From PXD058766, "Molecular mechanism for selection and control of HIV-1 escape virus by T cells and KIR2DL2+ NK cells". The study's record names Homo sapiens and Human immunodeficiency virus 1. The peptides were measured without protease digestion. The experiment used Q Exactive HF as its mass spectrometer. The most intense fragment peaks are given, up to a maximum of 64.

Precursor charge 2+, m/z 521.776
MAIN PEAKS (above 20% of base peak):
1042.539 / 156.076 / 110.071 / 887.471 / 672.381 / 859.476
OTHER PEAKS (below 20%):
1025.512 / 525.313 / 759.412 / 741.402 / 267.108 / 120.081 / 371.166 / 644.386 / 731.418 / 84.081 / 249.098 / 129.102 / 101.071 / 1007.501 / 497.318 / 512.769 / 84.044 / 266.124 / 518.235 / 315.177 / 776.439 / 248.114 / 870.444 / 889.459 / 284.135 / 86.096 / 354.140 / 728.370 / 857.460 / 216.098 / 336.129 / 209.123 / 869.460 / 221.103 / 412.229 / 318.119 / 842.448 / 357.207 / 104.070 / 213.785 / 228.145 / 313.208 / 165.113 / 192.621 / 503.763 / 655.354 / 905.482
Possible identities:
#1 RASPLFSQH, probability 99%
Formula: C46H71N15O13
Monoisotopic mass: 1041.5356 Da
Matched intensity: 87%
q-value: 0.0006
Observed mass: 1041.537 Da
Residues the ladder does not order: R1-A2
Explained peaks: Imm-Q-NH3 (84.04), Imm-L/I (86.10), Imm-Q (101.07), Imm-H (110.07), Imm-F (120.08), y1 (156.08), internal-SQ (216.10), b2 (228.15), y2-H2O (266.12), y2-NH3 (267.11), y2 (284.14), b3 (315.18), y3-NH3 (354.14), y3 (371.17), b4 (412.23), a5 (497.32), precursor-H2O 2+ (512.77), y4 (518.24), b5 (525.31), a6 (644.39), b6-NH3 (655.35), b6 (672.38), y6 (728.37), a7 (731.42), b7-H2O (741.40), b7 (759.41), a8 (859.48), b8-H2O (869.46), b8-NH3 (870.44), b8 (887.47), precursor (1042.54)